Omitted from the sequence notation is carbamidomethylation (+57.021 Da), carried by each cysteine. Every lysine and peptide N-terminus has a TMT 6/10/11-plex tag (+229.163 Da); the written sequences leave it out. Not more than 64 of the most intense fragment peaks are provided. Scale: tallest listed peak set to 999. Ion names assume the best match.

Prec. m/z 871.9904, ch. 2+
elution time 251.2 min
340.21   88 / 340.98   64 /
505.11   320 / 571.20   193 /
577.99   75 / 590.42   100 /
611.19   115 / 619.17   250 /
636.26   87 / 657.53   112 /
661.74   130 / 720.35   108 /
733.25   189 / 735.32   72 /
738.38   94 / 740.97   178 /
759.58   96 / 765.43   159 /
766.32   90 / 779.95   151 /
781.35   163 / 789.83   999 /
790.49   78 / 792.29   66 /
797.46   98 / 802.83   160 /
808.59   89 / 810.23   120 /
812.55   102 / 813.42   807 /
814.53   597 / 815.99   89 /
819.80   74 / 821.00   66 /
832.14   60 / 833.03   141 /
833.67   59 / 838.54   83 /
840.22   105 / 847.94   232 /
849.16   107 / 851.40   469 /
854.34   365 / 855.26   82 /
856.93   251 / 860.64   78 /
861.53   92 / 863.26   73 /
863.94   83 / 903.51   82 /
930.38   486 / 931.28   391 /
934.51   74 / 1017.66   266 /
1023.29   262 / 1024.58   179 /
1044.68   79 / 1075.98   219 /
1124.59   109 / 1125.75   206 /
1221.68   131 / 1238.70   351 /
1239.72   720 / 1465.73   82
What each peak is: y4 (505.11), y5 (619.17), y6 (720.35), y8 (930.38), b3 (571.20), b5 (813.42), b8 (1124.59), b9 (1238.70)
Likeliest peptide: EVIELPLTNPELF (almost certain)
PTMs: only the fixed ones
Elemental formula: C79[13C]4H132N15[15N]O24
Theoretical neutral mass: 1741.9705 Da
Intensity explained: 22%
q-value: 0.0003
Measured neutral mass: 1741.966 Da
Cleavage: one end was not made by the enzyme
Stretches of unproven order: E1-I3, E4-L5, P6-L7, P10-F13

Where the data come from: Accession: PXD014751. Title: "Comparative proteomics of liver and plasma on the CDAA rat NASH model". Sample from Rattus norvegicus. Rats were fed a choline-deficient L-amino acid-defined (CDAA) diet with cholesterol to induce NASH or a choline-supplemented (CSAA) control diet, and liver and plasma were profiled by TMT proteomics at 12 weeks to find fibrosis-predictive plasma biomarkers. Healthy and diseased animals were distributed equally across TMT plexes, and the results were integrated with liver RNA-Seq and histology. Recorded for this sample: strain: Han Wistar (RjHan:WI); time: 12 weeks on diet; diet: CDAA and CSAA animals mixed in one TMT plex. Digestion protease: trypsin. Data were collected with CID fragmentation on Orbitrap Fusion Lumos. MS2 resolution: low (0.5 m/z tolerance).